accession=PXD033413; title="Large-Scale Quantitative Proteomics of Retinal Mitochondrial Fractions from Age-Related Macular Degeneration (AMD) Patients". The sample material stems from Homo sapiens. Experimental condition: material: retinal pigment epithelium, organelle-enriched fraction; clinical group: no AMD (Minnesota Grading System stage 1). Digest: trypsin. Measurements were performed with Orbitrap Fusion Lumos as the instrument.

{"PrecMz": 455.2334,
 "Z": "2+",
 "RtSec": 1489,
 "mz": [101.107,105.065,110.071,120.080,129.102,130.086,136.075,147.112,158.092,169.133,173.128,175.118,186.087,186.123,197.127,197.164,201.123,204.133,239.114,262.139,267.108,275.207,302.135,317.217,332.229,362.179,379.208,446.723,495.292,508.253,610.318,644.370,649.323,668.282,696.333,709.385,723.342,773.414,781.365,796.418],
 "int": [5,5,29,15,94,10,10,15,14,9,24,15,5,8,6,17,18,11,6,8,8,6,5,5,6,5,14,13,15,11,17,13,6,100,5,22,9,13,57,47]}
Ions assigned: 175.118 (y1); 379.208 (y3); 508.253 (y4); 668.282 (y5); 781.365 (y6); 158.092 (y1-NH3); 362.179 (y3-NH3); 101.107 (a1); 446.723 (prec-NH3 2+); 120.080 (imm. F)
First choice: KIC[Carbamidomethyl]EGFR
Assignment confidence: 99%
Runners-up: none in contention
Mods: carbamidomethylation on C3 | Precursor error: -1.7 ppm | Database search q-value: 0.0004 | From protein: V-type proton ATPase 116 kDa subunit a 1 (ATP6V0A1, Q93050) | Organism: Homo sapiens | Order not shown by the fragments: G5-F6
Likely interfering peptide: LSVDYGKK, charge 2, m/z 455.25; its peaks: 147.112 (y1); 201.123 (b2); 275.207 (y2); 332.229 (y3); 495.292 (y4); 610.318 (y5); 709.385 (y6); 796.418 (y7)